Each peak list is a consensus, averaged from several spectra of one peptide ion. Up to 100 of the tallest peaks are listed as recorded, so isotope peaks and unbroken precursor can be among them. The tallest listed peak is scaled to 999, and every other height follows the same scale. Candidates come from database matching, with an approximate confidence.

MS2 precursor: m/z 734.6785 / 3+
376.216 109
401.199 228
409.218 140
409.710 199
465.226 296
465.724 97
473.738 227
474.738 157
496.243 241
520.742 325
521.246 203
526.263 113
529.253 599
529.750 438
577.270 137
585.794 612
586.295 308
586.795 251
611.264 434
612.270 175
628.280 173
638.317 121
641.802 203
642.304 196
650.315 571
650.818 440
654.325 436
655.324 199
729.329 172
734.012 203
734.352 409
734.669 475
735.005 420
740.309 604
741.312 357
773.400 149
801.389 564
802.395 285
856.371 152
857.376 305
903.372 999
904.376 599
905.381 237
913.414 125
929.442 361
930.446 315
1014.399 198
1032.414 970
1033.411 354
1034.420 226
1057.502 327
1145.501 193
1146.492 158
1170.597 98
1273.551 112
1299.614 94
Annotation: y7 = 903.372 | y8 = 1032.414 | b10(2+) = 585.794 | y6 = 740.309 | b9(2+) = 529.253 | y7 isotope = 904.376 | b11(2+) = 650.315 | b7 = 801.389 | precursor(3+) = 734.669 | b11(2+) isotope = 650.818 | b9(2+) isotope = 529.750 | b6 = 654.325 | y5 = 611.264 | precursor(3+) isotope = 735.005 | b8 = 929.442 | y6 isotope = 741.312 | y8 isotope = 1033.411 | b9 = 1057.502 | b9-NH3(2+) = 520.742 | b8 isotope = 930.446 | b10(2+) isotope = 586.295 | b8(2+) = 465.226 | b7 isotope = 802.395 | b10(2+) 2nd isotope = 586.795 | y4 = 496.243 | y7 2nd isotope = 905.381 | b7(2+) = 401.199 | y8 2nd isotope = 1034.420 | b9-NH3(2+) isotope = 521.246 | b11-NH3(2+) = 641.802 | b6 isotope = 655.324 | y8-H2O = 1014.399 | b11-NH3(2+) isotope = 642.304 | y9 = 1145.501 | y5 isotope = 612.270 | y10-H2O(2+) = 628.280 | y9 isotope = 1146.492 | a7 = 773.400 | y3 = 409.218 | b5 = 526.263 | y10 = 1273.551 | b10 = 1170.597 | b8(2+) isotope = 465.724 | b11 = 1299.614
Candidate peptides:
  RPSGQQFQQLEYEDSYAR - secure, 99%
Modified residues: none | Chemical formula: C95H140N28O33 | Matched intensity: 86%

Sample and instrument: The sample derives from Zea mays. Fragmentation technique: CID.